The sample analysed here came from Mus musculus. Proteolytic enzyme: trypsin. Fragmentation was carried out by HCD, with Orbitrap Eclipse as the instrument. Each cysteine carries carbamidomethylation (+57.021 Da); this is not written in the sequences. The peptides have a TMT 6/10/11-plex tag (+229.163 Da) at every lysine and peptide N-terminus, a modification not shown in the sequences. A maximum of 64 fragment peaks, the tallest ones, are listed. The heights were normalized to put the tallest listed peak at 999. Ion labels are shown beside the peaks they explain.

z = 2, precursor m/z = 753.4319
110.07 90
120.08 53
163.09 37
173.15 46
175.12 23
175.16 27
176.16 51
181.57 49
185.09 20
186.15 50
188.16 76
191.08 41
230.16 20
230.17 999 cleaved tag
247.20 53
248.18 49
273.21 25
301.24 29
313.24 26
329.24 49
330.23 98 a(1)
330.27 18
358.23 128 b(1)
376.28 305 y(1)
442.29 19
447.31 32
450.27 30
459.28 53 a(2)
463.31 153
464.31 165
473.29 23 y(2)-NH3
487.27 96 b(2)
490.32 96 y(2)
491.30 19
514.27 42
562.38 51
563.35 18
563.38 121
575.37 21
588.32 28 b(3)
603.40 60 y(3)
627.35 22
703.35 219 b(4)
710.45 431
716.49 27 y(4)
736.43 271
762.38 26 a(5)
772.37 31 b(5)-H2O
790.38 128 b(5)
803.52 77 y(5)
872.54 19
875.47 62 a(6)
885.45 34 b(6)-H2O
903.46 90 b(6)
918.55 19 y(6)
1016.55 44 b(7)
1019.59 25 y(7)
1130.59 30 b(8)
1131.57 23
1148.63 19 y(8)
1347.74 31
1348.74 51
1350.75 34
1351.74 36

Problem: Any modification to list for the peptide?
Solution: No reportable modification.

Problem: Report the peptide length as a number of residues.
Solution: 9 residues long.

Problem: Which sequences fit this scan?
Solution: QETDSLLNK [near certain]

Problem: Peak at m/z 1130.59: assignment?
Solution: m/z 1130.59 = b(8); the first 8 residues (QETDSLLN), charge 1+.

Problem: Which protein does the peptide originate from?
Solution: Spermine synthase (Sms, P97355), residues 84 to 92.

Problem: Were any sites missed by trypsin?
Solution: There are none.

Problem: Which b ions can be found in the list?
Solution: b1, b2, b3, b4, b5, b6, b7 and b8.